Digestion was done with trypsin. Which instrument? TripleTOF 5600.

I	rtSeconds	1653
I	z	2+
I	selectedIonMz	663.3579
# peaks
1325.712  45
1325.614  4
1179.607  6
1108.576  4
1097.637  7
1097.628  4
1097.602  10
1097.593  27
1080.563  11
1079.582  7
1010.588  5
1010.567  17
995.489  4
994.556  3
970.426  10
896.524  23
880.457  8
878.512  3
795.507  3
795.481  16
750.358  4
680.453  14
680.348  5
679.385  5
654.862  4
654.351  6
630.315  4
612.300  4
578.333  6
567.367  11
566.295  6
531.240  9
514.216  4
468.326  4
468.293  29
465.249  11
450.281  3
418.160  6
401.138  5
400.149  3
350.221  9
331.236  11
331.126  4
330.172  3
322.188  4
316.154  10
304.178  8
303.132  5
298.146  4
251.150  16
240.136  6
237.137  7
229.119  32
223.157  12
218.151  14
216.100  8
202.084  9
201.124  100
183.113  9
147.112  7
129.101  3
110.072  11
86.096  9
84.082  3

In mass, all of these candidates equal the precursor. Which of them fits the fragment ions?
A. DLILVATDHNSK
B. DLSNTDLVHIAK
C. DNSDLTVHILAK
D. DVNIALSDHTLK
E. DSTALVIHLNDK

The answer is B, DLSNTDLVHIAK. Matching b and y ions: 4 for A, 16 for B, 7 for C, 2 for D and 2 for E.

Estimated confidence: near certain, 99%
Fragment matches:
84.082: Imm-K-NH3
86.096: Imm-L/I
110.072: Imm-H
129.101: y1-H2O
147.112: y1
201.124: a2
202.084: internal-SN
216.100: internal-NT
218.151: y2
223.157: internal-HI-CO
229.119: b2
237.137: internal-VH
251.150: internal-HI
303.132: internal-SNT
316.154: b3
322.188: internal-HIA
331.126: internal-NTD
331.236: y3
350.221: internal-LVH
418.160: internal-SNTD
450.281: y4-H2O
465.249: internal-DLVH
468.293: y4
514.216: b5-NH3
531.240: b5
567.367: y5
654.351: precursor-H2O++
680.453: y6
795.481: y7
878.512: y8-H2O
896.524: y8
995.489: b9
1010.567: y9
1079.582: y10-H2O
1080.563: y10-NH3
1097.593: y10
1108.576: b10
1179.607: b11
1325.712: precursor